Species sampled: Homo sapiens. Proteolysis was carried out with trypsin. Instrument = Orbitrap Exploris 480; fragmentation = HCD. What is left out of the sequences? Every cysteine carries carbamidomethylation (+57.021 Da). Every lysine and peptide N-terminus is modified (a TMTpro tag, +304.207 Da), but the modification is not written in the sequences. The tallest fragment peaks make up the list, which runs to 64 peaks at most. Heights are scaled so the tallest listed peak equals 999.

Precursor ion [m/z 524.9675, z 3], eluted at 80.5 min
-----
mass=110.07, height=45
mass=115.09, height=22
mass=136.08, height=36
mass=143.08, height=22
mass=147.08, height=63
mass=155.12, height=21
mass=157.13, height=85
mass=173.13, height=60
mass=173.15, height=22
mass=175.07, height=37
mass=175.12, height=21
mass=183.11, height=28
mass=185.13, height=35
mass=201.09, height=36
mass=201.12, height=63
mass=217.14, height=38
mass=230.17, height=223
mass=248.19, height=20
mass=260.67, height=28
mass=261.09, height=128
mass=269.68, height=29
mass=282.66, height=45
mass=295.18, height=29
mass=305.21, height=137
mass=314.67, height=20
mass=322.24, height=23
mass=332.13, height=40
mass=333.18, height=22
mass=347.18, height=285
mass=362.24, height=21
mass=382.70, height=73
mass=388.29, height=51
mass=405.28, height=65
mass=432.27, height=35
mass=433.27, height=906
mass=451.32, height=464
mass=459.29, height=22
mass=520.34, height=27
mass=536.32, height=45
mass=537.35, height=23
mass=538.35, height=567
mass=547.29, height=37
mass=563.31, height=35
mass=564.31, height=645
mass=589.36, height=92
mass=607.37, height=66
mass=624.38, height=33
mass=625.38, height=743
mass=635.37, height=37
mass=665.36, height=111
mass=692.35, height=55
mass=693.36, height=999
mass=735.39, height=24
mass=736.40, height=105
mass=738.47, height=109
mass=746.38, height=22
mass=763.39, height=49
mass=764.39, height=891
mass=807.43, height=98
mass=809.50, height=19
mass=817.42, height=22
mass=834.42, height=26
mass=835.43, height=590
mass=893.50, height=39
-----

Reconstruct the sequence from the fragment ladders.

The uncharged mass of the precursor at m/z 524.9675 (3+) is 1571.881 Da.

y series from the C-terminal end, starting value H2O + H+ (19.018):
y1 451.32: +432.30 = K(+304.21)
y2 538.35: +87.03 = S
y3 625.38: +87.03 = S
y4 738.47: +113.09 = L/I
y5 809.50: +71.03 = A
MH+ minus the last y ion: 763.39 = a stretch that the mass alone does not identify

Series: b; read from: N-terminus; start: a proton (1.007):
b1 433.27: +432.26 = Q with the terminal +304.21
b2 564.31: +131.04 = M
b3 693.36: +129.05 = E
b4 764.39: +71.03 = A
b5 835.43: +71.04 = A

Spectrum assigned to QMEAALSSK (calc. 1571.884 Da). Caveat: nothing in these steps tells L from I.

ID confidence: 99%
Annotated peaks: 451.32: y1; 538.35: y2; 269.68: y2²⁺; 625.38: y3; 738.47: y4; 809.50: y5; 433.27: b1; 564.31: b2; 693.36: b3; 764.39: b4; 835.43: b5; 520.34: y2-H2O; 260.67: y2-H2O²⁺; 607.37: y3-H2O; 547.29: b2-NH3; 746.38: b4-H2O; 817.42: b5-H2O; 405.28: a1; 536.32: a2; 665.36: a3; 736.40: a4; 807.43: a5; 115.09: int. AA-CO; 143.08: int. AA; 147.08: int. SS-CO; 157.13: int. AL-CO; 173.13: int. LS-CO; 175.07: int. SS; 183.11: int. LS-H2O; 185.13: int. AL; 201.09: int. EA; 201.12: int. LS; 261.09: int. ME; 332.13: int. MEA; 305.21: whole tag